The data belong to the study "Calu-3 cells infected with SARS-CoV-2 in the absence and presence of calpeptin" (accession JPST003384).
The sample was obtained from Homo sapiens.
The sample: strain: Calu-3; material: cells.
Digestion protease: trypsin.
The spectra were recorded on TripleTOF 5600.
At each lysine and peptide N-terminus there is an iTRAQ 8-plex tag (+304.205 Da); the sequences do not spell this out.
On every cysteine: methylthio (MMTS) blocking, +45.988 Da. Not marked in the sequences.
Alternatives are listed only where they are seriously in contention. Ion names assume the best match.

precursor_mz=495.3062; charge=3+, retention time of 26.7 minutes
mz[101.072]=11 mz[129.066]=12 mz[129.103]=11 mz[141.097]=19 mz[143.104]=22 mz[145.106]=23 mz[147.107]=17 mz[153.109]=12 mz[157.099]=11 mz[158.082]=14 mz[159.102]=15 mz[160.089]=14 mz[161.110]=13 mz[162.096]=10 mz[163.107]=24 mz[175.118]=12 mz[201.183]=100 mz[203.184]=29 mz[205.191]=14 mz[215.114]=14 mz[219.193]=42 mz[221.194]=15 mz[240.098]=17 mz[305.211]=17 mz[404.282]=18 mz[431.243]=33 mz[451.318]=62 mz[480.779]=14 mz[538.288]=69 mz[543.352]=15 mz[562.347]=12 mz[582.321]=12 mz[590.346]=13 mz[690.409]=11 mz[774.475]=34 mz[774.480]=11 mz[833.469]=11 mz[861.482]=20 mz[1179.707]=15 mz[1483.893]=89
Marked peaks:
451.318  y1+
404.282  b1+
774.475  b4+
543.352  b2-NH3+
305.211  whole tag
Candidate: VRVDSTAK
Conf.: good, 90%
Could also be: -
Modified residues: only the fixed ones | Error: -0.8 ppm | Backbone bonds with an ion: 3 of 7 | Taxon: Homo sapiens | Observed mass: 1482.897 Da | Stretches of unproven order: R2-D4, S5-A7